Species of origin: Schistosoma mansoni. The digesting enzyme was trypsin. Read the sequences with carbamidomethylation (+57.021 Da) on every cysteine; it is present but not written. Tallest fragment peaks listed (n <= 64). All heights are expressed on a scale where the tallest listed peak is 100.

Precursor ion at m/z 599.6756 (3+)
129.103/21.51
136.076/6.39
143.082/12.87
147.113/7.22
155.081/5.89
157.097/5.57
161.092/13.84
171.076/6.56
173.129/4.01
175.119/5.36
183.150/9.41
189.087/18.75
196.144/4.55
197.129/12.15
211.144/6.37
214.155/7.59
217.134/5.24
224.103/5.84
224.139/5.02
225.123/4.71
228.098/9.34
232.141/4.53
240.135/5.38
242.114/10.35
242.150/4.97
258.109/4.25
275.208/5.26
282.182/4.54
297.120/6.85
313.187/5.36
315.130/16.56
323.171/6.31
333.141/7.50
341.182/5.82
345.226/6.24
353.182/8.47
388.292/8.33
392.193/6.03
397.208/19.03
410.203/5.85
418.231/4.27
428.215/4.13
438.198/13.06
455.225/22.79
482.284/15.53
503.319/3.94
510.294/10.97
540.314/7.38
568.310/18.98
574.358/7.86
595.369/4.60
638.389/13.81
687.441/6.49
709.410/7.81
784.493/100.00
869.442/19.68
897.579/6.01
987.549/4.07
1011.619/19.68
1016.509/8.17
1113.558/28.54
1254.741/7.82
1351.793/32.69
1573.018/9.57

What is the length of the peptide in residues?
18 residues in total.

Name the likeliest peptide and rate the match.
STGSIPGSVNIPLADLKK (confident, 99%)

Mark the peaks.
* 129.103 = y1-H2O
* 147.113 = y1
* 155.081 = internal PG
* 161.092 = a2
* 171.076 = b2-H2O
* 183.150 = internal IP-CO
* 189.087 = b2
* 211.144 = internal IP
* 224.103 = internal PGS-H2O
* 228.098 = b3-H2O
* 242.114 = internal PGS
* 275.208 = y2
* 282.182 = internal PLA
* 315.130 = b4-H2O
* 333.141 = b4
* 341.182 = internal PGSV
* 388.292 = y3
* 397.208 = internal PLAD
* 428.215 = b5-H2O
* 455.225 = internal PGSVN
* 503.319 = y4
* 510.294 = internal PLADL
* 568.310 = internal PGSVNI
* 574.358 = y5
* 638.389 = internal PLADLK
* 687.441 = y6
* 784.493 = y7
* 897.579 = y8
* 1011.619 = y9
* 1254.741 = y12
* 1351.793 = y13
Likely co-fragmented peptide: QLQEPSPFCNIHLGR (3+), giving y1 175.119, y2 232.141, b2 242.150, y3 345.226, y4 482.284, y5 595.369, y6 709.410, y7 869.442, y8 1016.509, y9 1113.558